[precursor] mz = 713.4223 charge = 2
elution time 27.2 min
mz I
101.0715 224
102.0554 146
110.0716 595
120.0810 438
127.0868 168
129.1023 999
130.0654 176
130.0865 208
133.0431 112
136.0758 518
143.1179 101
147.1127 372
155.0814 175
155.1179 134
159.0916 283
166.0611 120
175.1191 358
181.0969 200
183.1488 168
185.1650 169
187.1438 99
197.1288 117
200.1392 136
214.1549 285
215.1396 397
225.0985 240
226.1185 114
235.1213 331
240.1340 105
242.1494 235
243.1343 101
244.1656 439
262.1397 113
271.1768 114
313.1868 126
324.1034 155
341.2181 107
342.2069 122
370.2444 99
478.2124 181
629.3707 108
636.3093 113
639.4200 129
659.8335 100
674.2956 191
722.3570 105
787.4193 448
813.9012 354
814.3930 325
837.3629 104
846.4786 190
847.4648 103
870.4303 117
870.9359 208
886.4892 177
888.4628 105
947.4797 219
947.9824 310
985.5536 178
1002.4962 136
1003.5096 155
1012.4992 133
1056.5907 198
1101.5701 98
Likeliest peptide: KAAVAVVPLVSEDK
Estimated probability: 99%
Modified residues: none
Chemical formula: C64H112N16O20
Error: +4.3 ppm
Explained intensity: 26%
Backbone bonds with an ion: 9 of 13
Explained peaks:
102.0554: imm E
129.1023: y1-18
130.0865: y1-17
147.1127: y1
200.1392: b2
262.1397: y2
271.1768: b3
370.2444: b4
478.2124: y4
639.4200: b7
787.4193: y7
886.4892: y8
985.5536: y9
1056.5907: y10

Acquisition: The sample is from Homo sapiens. The study asks how SIRT6 and the anaphase-promoting complex (APC/C) regulate each other during mitosis. HEK293T cells stably expressing FLAG-tagged SIRT6 or an empty vector were arrested in mitosis with paclitaxel, and anti-FLAG immunoprecipitates were analysed by affinity purification mass spectrometry to find SIRT6 interaction partners. Paclitaxel-arrested 293T cells lysed, anti-FLAG immunoprecipitation, SDS-PAGE, in-gel tryptic digestion; nano-LC C18 120 min gradient, Q Exactive HF-X DDA, ion trap CID MS/MS; Sequest HT/Proteome Discoverer and SAINT scoring. Sample details: strain: HEK293T; material: cells; treatment: paclitaxel (mitotic arrest); time: mitosis; medium: DMEM with 10% fetal bovine serum; extract: anti-FLAG immunoprecipitation, in-gel digest. Enzymatic digestion was performed using trypsin. Fragmentation was done with HCD.